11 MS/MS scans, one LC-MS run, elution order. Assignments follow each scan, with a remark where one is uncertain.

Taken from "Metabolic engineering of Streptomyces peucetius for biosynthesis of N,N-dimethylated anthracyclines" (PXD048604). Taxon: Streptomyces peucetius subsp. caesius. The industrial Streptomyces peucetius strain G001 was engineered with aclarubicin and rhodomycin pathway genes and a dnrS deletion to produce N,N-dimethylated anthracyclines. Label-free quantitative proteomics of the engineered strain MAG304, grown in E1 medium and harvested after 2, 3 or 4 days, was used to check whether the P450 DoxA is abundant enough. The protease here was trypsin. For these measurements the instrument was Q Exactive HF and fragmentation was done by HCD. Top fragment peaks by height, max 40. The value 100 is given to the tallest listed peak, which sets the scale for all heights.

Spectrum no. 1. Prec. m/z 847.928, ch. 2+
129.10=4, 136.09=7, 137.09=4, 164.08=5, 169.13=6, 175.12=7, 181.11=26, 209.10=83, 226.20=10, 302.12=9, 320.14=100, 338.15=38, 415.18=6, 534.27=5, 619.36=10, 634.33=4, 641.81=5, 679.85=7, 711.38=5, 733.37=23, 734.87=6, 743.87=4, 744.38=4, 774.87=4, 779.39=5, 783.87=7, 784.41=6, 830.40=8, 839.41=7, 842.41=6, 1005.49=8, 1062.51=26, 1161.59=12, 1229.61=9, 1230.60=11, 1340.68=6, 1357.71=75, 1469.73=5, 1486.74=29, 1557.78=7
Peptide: HAEPVVGYMHRGAE(+14.02)K
Confidence: 50%
Next best: HAEPVVGYMHR(+14.02)GAEK - 40%; anything else - 10%
Peak labels (first sequence): 129.10 is y1-H2O | 181.11 is a2 | 209.10 is b2 | 320.14 is b3-H2O | 338.15 is b3 | 534.27 is b5 | 711.38 is y6 | 734.87 is y13-H2O++ | 774.87 is b14++ | 779.39 is y14++ | 839.41 is p-NH3++ | 1005.49 is y8 | 1062.51 is y9 | 1161.59 is y10 | 1340.68 is y12-NH3 | 1357.71 is y12 | 1469.73 is y13-NH3 | 1486.74 is y13 | 1557.78 is y14

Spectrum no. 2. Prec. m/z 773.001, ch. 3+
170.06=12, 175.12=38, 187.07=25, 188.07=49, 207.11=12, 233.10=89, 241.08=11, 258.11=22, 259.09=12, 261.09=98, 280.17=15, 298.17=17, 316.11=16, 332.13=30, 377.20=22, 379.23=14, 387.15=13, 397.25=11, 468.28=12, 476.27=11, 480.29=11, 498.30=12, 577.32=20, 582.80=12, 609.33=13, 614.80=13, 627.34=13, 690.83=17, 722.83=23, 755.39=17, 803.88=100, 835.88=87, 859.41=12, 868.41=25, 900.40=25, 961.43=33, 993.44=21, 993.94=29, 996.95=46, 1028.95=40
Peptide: MEAGEEPESEAAM(+15.99)AAAEEHRR
Confidence: 90%
Intensity explained: 76% | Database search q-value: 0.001 | Residues the ladder does not order: M1-E2, G4-E5, P7-E8, S9-E10, A11-E18, H19-R20
Peak labels: 175.12 is y1 | 187.07 is int GE | 233.10 is a2 | 241.08 is int EE-H2O | 258.11 is int EAG | 259.09 is int EE | 261.09 is b2 | 316.11 is int GEE | 332.13 is b3 | 387.15 is int EAGE | 468.28 is y3 | 582.80 is y11-CH4SO++ | 614.80 is y11++ | 690.83 is y13-CH4SO++ | 722.83 is y13++ | 803.88 is y15-CH4SO++ | 835.88 is y15++ | 868.41 is y16-CH4SO++ | 900.40 is y16++ | 961.43 is y18-CH4SO++ | 993.44 is y18++ | 993.94 is y18++ iso1 | 996.95 is y19-CH4SO++ | 1028.95 is y19++

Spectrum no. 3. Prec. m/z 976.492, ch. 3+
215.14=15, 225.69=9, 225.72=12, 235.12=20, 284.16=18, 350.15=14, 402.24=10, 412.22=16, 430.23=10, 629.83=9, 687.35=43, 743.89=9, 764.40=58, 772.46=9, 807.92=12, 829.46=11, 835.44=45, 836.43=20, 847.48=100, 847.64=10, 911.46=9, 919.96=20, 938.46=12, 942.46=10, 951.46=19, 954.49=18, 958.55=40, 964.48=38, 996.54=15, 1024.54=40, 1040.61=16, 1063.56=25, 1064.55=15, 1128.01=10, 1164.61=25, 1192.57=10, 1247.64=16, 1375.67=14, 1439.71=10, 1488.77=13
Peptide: ITSAGLKESHPHDIQM(+15.99)TVEAPNYSRK with an M+2 precursor
Confidence: 99%
Intensity explained: 61% | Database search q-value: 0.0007 | Taxon: Streptomyces peucetius | Residues the ladder does not order: I1-T2, S3-G5, L6-K7, E8-H10, P11-H12, P21-K26
Peak labels: 215.14 is b2 | 235.12 is int HP | 284.16 is b3-H2O | 350.15 is int PHD | 402.24 is a5 | 412.22 is b5-H2O | 430.23 is b5 | 629.83 is b12++ | 687.35 is b13++ | 743.89 is b14++ | 764.40 is y6 | 807.92 is b15++ | 835.44 is y7 | 942.46 is y16-H2O++ | 951.46 is y16++ | 954.49 is p-CH4SO+++ | 964.48 is y8 | 996.54 is a10 | 1024.54 is b10 | 1063.56 is y9 | 1128.01 is y19++ | 1164.61 is y10 | 1247.64 is y11-CH4SO | 1439.71 is y12

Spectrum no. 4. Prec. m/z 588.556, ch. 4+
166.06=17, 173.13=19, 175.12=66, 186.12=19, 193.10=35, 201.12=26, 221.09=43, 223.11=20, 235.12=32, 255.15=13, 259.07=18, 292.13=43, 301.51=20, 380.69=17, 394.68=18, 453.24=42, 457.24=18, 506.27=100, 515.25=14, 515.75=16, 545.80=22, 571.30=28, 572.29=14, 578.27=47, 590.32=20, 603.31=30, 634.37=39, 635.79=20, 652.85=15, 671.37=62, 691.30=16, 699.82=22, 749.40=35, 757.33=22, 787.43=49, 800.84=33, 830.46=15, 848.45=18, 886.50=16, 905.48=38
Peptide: QM(+15.99)VVHGHIEVN(+0.98)GGKVDKPSFR
Confidence: 85%
Next best: anything else - 15%
Intensity explained: 35% | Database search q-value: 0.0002 | Taxon: Streptomyces peucetius | Residues the ladder does not order: Q1-E9, G12-K14, P18-F20
Peak labels: 175.12 is y1 | 259.07 is b2-NH3 | 394.68 is b7-NH3++ | 506.27 is y4 | 515.25 is b9-H2O++ | 515.75 is b9-NH3++ | 545.80 is y10++ | 603.31 is y11++ | 634.37 is y5 | 652.85 is y12++ | 749.40 is y6 | 830.46 is y7-H2O | 848.45 is y7

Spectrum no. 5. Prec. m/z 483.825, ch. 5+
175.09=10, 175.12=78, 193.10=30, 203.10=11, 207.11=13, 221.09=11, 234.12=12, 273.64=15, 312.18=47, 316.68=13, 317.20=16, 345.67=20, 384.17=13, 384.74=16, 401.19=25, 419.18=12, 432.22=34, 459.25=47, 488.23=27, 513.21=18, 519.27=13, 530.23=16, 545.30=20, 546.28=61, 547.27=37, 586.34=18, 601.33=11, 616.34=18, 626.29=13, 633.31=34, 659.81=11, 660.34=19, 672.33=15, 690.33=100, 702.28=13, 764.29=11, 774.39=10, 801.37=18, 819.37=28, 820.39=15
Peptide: NFRELATGEHGYGYEGSSFHR with an M+1 precursor
Confidence: 90%
Intensity explained: 55% | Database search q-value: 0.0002 | Residues the ladder does not order: N1-Y14
Peak labels: 175.12 is y1 | 193.10 is int GY-CO | 221.09 is int GY | 234.12 is a2 | 273.64 is y4++ | 312.18 is y2 | 345.67 is y6++ | 459.25 is y3 | 530.23 is b4-NH3 | 546.28 is y4 | 633.31 is y5 | 690.33 is y6 | 801.37 is y7-H2O | 819.37 is y7

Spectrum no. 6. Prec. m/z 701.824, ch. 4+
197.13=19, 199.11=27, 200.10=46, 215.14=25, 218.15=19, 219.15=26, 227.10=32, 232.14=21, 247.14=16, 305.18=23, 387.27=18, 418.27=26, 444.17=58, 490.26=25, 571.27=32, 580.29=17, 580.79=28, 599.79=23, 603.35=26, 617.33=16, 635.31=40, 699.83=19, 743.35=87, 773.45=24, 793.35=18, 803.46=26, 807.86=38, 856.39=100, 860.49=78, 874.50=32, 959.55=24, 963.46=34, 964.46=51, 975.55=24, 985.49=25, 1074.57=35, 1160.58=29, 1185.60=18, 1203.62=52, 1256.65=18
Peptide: FVALM(+15.99)EAGEEPESEAAMAAAEEH(+57.02)RR
Confidence: 20%
Next best: FVALM(+15.99)EAGEEPESEAAM(+57.02)AAAEEHRR - 10%; FVALM(+15.99)EAGEEPESEAAMAAAE(+57.02)EHRR - 5%; FVALM(+15.99)EAGEEPESEAAMAAAEE(+57.02)HRR - 5%; anything else - 60%
Peak labels (first sequence): 219.15 is a2 | 247.14 is b2 | 571.27 is y15+++ | 599.79 is y10++ | 635.31 is y11++ | 699.83 is y12++ | 743.35 is y13++ | 807.86 is y14++ | 856.39 is y15++

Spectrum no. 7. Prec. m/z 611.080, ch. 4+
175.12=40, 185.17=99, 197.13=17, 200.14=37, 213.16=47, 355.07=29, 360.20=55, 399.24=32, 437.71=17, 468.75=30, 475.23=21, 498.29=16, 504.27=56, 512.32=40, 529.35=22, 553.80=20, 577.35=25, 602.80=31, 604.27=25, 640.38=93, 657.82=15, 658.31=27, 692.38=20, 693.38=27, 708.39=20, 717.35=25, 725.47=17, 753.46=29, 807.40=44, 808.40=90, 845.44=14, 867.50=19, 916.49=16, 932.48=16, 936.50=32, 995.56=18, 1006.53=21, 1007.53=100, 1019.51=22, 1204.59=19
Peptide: RLELQLNQLQGQSSKLEDQGR with an M+1 precursor
Confidence: 99%
Intensity explained: 42% | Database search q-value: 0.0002 | Taxon: Streptomyces peucetius | Residues the ladder does not order: R1-E3, L9-Q10, G11-Q12, Q19-G20
Peak labels: 175.12 is y1 | 360.20 is y3 | 399.24 is b3 | 475.23 is y4 | 498.29 is b8++ | 512.32 is b4 | 602.80 is y11++ | 604.27 is y5 | 640.38 is b5 | 657.82 is y12-H2O++ | 658.31 is y12-NH3++ | 717.35 is y6 | 753.46 is b6 | 845.44 is y7 | 867.50 is b7 | 932.48 is y8 | 995.56 is b8 | 1019.51 is y9 | 1204.59 is y11

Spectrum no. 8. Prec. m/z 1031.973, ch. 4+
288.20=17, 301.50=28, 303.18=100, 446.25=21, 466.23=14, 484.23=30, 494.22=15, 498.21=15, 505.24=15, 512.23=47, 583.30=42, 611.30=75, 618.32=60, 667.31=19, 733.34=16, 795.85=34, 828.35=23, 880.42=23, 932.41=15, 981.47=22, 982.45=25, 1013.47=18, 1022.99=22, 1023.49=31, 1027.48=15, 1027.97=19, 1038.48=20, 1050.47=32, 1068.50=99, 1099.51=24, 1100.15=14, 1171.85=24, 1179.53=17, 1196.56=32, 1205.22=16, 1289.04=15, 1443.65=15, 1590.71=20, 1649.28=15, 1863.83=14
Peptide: IC(+57.02)THVGC(+57.02)PISLYEQQTHHVLC(+57.02)PC(+57.02)HQSTFDLSDGAR with an M+1 precursor
Confidence: 80%
Next best: anything else - 20%
Peak labels: 303.18 is y3 | 484.23 is a4 | 494.22 is b4-H2O | 498.21 is int C(+57.02)THV | 505.24 is y5 | 512.23 is b4 | 583.30 is a5 | 611.30 is b5 | 618.32 is y6 | 667.31 is y12++ | 733.34 is y7 | 795.85 is y14++ | 828.35 is b7 | 880.42 is y8 | 932.41 is y16++ | 981.47 is y9 | 1027.48 is p-NH3++++ | 1038.48 is b9 | 1050.47 is y18++ | 1068.50 is y10 | 1099.51 is y28+++ | 1171.85 is y30+++ | 1179.53 is y11-NH3 | 1196.56 is y11 | 1443.65 is y24++ | 1590.71 is y14 | 1863.83 is y16

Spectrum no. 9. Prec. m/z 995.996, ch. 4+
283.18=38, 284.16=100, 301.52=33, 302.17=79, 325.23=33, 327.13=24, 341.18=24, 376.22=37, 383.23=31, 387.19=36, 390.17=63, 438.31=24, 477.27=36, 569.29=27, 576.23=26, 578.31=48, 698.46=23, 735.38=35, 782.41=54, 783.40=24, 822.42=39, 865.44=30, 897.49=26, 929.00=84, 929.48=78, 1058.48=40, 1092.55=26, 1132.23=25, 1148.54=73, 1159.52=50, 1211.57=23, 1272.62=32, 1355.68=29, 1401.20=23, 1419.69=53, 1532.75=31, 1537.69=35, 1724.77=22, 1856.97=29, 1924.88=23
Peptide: TVTVGEPYEPGKFSAFSPN(+0.98)DPKVIFLTEM(+15.99)GFTTTQK
Confidence: 80%
Next best: anything else - 20%
Peak labels: 283.18 is int PGK | 284.16 is b3-H2O | 302.17 is b3 | 325.23 is int PKV | 341.18 is int DPK | 376.22 is y3 | 383.23 is b4-H2O | 387.19 is int TVGE | 390.17 is int EPY | 438.31 is int PKVI | 477.27 is y4 | 569.29 is b6-H2O | 578.31 is y5 | 698.46 is int PKVIFL | 782.41 is y7 | 865.44 is y8-CH4SO | 929.00 is y16++ | 1058.48 is y9 | 1092.55 is y19++ | 1132.23 is y30+++ | 1159.52 is y10 | 1272.62 is y11 | 1355.68 is y12-CH4SO | 1419.69 is y12 | 1532.75 is y13 | 1856.97 is y16

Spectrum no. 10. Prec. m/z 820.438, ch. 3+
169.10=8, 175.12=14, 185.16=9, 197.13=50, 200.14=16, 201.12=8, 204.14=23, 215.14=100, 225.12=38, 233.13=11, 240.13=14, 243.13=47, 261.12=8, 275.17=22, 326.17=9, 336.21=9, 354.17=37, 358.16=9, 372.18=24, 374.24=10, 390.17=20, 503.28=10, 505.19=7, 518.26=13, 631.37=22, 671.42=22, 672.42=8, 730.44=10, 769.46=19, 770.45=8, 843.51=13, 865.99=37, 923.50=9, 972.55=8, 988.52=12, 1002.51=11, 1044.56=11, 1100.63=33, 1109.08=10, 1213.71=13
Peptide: unknown

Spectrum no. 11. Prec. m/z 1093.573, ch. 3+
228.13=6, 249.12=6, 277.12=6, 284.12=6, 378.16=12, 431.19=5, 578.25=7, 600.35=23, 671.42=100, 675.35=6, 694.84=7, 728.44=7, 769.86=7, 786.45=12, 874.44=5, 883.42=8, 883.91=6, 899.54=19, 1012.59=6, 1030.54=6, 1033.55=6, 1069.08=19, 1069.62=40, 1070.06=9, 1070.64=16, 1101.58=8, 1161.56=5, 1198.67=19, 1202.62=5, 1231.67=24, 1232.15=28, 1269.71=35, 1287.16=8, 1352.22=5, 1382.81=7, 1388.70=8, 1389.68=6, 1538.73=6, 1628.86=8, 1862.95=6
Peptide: NLPVGH(+57.02)GLNAATGEYVDMIAEGIIDPAKVTR
Confidence: 65%
Next best: anything else - 35%
Peak labels: 228.13 is b2 | 284.12 is int DPA | 378.16 is int YVD | 431.19 is int DMIA | 671.42 is y6 | 675.35 is b6 | 694.84 is b14++ | 786.45 is y7 | 874.44 is b17-H2O++ | 883.42 is b17++ | 899.54 is y8 | 1030.54 is b10 | 1069.62 is y10 | 1101.58 is b11 | 1198.67 is y11 | 1202.62 is b12 | 1269.71 is y12 | 1382.81 is y13 | 1388.70 is b14 | 1628.86 is y15